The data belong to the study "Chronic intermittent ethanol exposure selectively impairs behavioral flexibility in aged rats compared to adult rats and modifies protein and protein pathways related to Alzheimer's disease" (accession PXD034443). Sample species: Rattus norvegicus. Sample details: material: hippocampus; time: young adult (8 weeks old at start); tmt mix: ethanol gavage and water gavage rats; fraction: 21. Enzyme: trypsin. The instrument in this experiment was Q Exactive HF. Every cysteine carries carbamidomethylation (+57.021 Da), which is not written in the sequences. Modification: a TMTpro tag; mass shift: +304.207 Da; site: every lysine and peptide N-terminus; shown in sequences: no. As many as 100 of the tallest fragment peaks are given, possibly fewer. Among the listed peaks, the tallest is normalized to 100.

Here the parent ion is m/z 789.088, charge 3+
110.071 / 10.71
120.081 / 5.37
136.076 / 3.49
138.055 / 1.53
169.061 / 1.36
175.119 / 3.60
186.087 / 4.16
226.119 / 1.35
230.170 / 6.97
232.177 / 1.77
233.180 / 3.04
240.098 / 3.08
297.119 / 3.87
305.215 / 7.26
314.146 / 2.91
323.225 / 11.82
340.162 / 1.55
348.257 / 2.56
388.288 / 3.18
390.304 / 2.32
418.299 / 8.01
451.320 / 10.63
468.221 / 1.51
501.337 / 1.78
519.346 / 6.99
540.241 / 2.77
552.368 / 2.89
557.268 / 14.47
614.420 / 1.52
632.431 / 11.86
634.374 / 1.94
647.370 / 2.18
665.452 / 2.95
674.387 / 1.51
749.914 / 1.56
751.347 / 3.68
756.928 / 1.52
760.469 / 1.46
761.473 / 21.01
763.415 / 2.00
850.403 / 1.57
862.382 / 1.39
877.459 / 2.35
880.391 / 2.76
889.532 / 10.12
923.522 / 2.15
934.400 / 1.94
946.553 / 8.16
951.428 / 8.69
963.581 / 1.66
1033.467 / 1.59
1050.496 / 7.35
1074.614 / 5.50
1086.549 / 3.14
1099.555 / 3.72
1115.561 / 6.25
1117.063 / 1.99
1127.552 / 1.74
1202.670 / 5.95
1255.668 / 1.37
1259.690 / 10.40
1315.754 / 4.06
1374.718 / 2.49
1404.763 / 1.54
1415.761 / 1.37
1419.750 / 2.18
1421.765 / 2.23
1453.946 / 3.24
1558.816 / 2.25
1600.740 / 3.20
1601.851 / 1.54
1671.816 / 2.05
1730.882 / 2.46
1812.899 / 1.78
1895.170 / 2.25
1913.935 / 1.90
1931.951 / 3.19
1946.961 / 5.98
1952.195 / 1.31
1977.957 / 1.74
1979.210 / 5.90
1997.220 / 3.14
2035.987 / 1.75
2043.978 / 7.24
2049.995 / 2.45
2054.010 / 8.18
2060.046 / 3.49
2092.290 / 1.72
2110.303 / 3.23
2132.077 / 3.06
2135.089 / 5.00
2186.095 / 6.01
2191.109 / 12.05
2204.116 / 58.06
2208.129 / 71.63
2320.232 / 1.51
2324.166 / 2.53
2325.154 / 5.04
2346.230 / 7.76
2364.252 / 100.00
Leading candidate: LTLEQGQQLVAEGHPGANQA
ID confidence: 0.99
Other contenders: n/a
Formula: C95[13C]7H166N28[15N]2O34
Calculated mass: 2364.2358 Da
Intensity explained: 25%
Backbone bonds with an ion: 13 of 19
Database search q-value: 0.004
From protein: Spectrin beta chain, non-erythrocytic 2 (Sptbn2, Q9QWN8)
Observed mass: 2364.242 Da
Peptide ends: one end was not made by the enzyme
Order taken from the database: G13-H14, P15-A20
Identified fragments: y6 557.27, y8 +GH 751.35, y9 +E 880.39, y10 +A 951.43, y11 +V 1050.50, b1 +L 418.30, b2 +T 519.35, b3 +L 632.43, b4 +E 761.47, b5 +Q 889.53, b6 +G 946.55, b7 +Q 1074.61, b8 +Q 1202.67, b9 +L 1315.75, y3-H2O 314.15, y6-NH3 540.24, y9-H2O 862.38, y10-NH3 934.40, y11-NH3 1033.47, b2-H2O 501.34, b3-H2O 614.42, a1 390.30, internal PGA 226.12, internal PGAN 340.16, internal PGANQ 468.22, H immonium 110.07, cleaved tag 305.22